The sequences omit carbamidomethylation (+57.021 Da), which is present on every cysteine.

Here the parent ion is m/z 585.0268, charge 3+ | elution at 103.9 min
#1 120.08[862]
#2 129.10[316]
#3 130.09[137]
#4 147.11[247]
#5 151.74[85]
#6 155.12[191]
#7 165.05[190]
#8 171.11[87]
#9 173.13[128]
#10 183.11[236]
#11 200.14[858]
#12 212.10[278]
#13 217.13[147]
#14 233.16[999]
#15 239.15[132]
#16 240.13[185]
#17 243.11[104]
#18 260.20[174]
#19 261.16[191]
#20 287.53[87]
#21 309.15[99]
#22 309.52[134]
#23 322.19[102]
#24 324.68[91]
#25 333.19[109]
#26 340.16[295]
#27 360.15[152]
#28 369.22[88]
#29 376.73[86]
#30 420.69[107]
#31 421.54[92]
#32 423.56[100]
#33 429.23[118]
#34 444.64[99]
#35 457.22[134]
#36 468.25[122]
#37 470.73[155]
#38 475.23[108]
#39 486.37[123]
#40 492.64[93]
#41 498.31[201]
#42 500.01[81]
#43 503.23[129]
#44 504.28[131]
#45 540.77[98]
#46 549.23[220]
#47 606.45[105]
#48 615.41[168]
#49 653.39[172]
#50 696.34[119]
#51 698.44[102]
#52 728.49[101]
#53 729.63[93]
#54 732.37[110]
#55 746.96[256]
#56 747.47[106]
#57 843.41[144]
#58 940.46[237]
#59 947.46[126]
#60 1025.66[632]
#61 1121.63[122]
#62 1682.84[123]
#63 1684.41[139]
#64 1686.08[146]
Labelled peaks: 147.11 -> y(1), 260.20 -> y(2), 486.37 -> y(4), 615.41 -> y(5), 728.49 -> y(6), 1025.66 -> y(9), 698.44 -> y(12)++, 746.96 -> y(13)++, 498.31 -> y(13)+++, 261.16 -> b(2), 129.10 -> y(1)-H2O, 130.09 -> y(1)-NH3, 504.28 -> b(9)-H2O++, 1121.63 -> b(10)-NH3, 233.16 -> a(2), 340.16 -> internal-PNQ, 468.25 -> internal-PNQK, 653.39 -> internal-PTVLEL, 120.08 -> immonium F
Best hit: IFPNQKPTVLELILK - 99%
Mods: none | Chemical formula: C84H141N19O21 | Precursor error: +2.1 ppm | Intensity explained: 45% | Bond coverage: 8 of 14 | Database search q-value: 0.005 | Observed mass: 1752.059 Da | Order taken from the database: I1-F2, N4-K6, P7-V9

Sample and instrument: Species: Homo sapiens. Sample details: strain: HEK 293 Jump In T-REx; material: cells; genotype: overexpression of strep-HA-tagged SLC15A3; treatment: doxycycline induction; dose: 1 µg/mL doxycycline; time: 24 h induction; medium: high-glucose DMEM with 10% FBS; extract: StrepTactin affinity purification. Proteins were cut into peptides with trypsin. Spectra were recorded on Q Exactive using HCD fragmentation.